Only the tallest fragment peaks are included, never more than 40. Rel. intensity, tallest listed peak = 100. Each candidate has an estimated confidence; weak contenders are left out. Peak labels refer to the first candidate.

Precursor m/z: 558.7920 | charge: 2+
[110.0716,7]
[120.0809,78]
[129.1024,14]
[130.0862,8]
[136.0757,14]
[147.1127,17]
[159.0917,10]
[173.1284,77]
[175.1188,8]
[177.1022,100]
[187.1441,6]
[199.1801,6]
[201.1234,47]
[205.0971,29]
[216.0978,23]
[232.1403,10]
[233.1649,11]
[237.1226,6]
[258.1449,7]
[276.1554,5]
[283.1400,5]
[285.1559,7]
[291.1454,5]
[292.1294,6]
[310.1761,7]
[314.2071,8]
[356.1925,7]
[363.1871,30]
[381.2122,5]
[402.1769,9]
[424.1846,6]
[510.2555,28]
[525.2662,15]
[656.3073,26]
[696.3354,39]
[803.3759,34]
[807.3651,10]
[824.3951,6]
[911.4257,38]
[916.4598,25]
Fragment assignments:
y1 +K	147.11
y2 +Y	310.18
y3 +A	381.21
y5 +GS	525.27
y6 +M	656.31
y7 +F	803.38
y8 +L	916.46
b2 +SL	201.12
b3 +L	314.21
y1-18	129.10
y1-17	130.09
a2	173.13
internal GSA	216.10
F immonium	120.08
Y immonium	136.08
Hits: {"SLLFMGSAYK": "high, 99%"}
Mods: none | Precursor error: +0.8 ppm | Backbone bonds with an ion: 7 of 9 | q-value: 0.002 | Protein's organism: Phaffia rhodozyma | Specificity: one end was not made by the enzyme | Order not shown by the fragments: S1-L2, G6-S7

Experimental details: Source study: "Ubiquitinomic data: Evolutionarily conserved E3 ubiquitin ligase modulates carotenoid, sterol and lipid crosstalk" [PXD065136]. The sample is from Phaffia rhodozyma. The sample: strain: CBS 6938; genotype: wild type; material: cells; time: 12 h culture; extract: K-ε-GG ubiquitin remnant peptide enrichment. Cleavage enzyme: trypsin. Acquisition: HCD on Q Exactive HF-X.